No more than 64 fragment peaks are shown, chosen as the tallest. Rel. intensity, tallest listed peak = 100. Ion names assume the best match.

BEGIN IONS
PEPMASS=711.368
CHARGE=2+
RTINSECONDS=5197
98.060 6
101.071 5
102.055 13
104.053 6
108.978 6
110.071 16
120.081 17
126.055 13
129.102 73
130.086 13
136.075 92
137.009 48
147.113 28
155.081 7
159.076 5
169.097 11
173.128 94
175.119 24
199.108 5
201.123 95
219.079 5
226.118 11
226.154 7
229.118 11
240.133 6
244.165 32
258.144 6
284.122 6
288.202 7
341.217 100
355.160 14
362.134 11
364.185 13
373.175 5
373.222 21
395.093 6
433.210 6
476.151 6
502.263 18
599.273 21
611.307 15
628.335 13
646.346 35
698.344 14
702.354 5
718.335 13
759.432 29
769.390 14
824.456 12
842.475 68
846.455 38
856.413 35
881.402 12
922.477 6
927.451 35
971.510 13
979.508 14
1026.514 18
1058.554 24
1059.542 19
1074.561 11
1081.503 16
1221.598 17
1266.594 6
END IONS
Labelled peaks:
| m/z | ion |
|---|---|
| 147.113 | y1+ +K |
| 244.165 | y2+ +P |
| 341.217 | y3+ +P |
| 373.222 | y6++ +FKE |
| 842.475 | y7+ +P |
| 971.510 | y8+ +E |
| 1058.554 | y9+ +S |
| 1221.598 | y10+ +Y |
| 611.307 | y10++ |
| 201.123 | b2+ +SL |
| 364.185 | b3+ +Y |
| 1081.503 | b9+ |
| 129.102 | y1-H2O+ |
| 130.086 | y1-NH3+ |
| 226.154 | y2-H2O+ |
| 824.456 | y7-H2O+ |
| 433.210 | b4-H2O+ |
| 173.128 | a2+ |
| 702.354 | precursor-H2O++ |
| 240.133 | internal-KE-H2O |
| 258.144 | internal-KE |
| 502.263 | internal-EPFK |
| 102.055 | imm(E) |
| 120.081 | imm(F) |
| 136.075 | imm(Y) |
Assignment: SLYSEPFKEPPK
Assignment confidence: 0.99
Other candidates: n/a
Mods: none
Molecular formula: C67H100N14O20
Theoretical neutral mass: 1420.7238 Da
Matched intensity: 59%
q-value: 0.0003
Measured neutral mass: 1420.721 Da
Residues whose order the peaks leave open: S1-L2, F7-E9

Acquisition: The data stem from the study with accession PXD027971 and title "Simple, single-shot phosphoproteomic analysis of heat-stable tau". Species in the dataset: Macaca mulatta and Rattus norvegicus. Recorded for this sample: material: dorsolateral prefrontal cortex; time: 25.3 years of age; age group: aged; extract: heat-stable fraction, total lysate (unenriched). Digestion of the proteins employed trypsin. Spectrometer: Q Exactive.